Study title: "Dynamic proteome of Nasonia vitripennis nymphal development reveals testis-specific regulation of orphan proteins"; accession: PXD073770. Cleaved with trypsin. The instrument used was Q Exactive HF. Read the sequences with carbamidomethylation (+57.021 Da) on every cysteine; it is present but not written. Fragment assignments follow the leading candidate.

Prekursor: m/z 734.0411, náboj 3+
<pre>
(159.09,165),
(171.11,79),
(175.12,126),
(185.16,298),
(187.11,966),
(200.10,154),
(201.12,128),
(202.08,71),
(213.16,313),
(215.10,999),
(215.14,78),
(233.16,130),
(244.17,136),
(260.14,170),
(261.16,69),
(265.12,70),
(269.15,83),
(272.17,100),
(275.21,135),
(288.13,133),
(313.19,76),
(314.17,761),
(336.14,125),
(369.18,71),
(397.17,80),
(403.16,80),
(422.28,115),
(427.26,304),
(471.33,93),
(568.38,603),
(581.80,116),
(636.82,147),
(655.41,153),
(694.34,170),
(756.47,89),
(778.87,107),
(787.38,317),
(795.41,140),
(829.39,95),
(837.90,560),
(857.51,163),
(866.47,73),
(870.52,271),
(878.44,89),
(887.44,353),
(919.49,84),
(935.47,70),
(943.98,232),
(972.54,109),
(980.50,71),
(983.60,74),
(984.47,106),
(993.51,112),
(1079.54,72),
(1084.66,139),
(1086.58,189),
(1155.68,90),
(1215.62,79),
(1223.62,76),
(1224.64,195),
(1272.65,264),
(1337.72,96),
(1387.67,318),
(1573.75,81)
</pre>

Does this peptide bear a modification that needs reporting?
Negative.

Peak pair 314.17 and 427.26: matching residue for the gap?
Here the gap is 113.09, a match for leucine or isoleucine (L/I) with its residue mass of 113.08.

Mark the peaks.
y2 +KK at 275.21, y4 +PV at 471.33, y5 +P at 568.38, y6 +S at 655.41, y8 +TT at 857.51, y9 +D at 972.54, y10 +N at 1086.58, y11 +E at 1215.62, y12 +G at 1272.65, y12(2+) at 636.82, y13 +D at 1387.67, y13(2+) at 694.34, y14 +W at 1573.75, y14(2+) at 787.38, y15(2+) +T at 837.90, y16(2+) +V at 887.44, y17(2+) +L at 943.98, y18(2+) +V at 993.51, b2 +DV at 215.10, b3 +V at 314.17, b4 +L at 427.26, y14-NH3(2+) at 778.87, y15-NH3(2+) at 829.39, y17-NH3(2+) at 935.47, a2 at 187.11, internal VL-CO at 185.16, internal VT at 201.12, internal VL at 213.16, internal TW-CO at 260.14, internal TW at 288.13, internal TWD at 403.16, internal PPVK at 422.28, Imm-W at 159.09

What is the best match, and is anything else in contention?
DVVLVTWDGENDTTSPPVKK, 99%